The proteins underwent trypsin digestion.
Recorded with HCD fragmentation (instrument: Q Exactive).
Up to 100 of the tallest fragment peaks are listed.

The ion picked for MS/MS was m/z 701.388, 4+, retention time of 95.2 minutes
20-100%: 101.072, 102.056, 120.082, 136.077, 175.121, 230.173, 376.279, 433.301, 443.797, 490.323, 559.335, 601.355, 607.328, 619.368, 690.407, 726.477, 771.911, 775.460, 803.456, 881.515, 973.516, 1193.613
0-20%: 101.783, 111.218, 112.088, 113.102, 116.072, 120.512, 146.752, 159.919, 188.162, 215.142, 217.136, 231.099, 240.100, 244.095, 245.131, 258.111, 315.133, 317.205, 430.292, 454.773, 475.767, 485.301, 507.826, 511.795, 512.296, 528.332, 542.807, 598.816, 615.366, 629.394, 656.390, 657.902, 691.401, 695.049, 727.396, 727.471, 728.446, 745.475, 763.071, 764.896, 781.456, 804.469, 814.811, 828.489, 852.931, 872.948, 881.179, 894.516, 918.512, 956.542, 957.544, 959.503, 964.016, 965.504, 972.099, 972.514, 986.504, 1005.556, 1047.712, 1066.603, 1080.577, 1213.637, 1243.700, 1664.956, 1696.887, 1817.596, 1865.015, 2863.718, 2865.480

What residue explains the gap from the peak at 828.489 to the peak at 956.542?
The gap is 128.053, which matches glutamine (Q), residue mass 128.059.

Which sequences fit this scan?
ENK[+229.1629]NLQQEISDLTEQIAEGGK[+229.1629]
Match probability: 0.90
Lower-ranked matches: none found

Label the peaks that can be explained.
y1 = 376.279; y2 = 433.301; y3 = 490.323; y4 = 619.368; y5 = 690.407; b2 = 244.095; b3 = 601.355; b5 = 828.489; b6 = 956.542; b7++ = 542.807; b8++ = 607.328; b11++ = 764.896; b7-H2O = 1066.603; b8-NH3++ = 598.816; a1 = 102.056; internal AEG-H2O = 240.100; internal AEG = 258.111; internal AEGG = 315.133; Q immonium = 101.072; whole tag = 230.173

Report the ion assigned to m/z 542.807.
At m/z 542.807: b7++, corresponding to the first 7 residues (ENKNLQQ), charge 2+.

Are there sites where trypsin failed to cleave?
Total missed: 1 (after K3).

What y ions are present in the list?
y1, y2, y3, y4 and y5.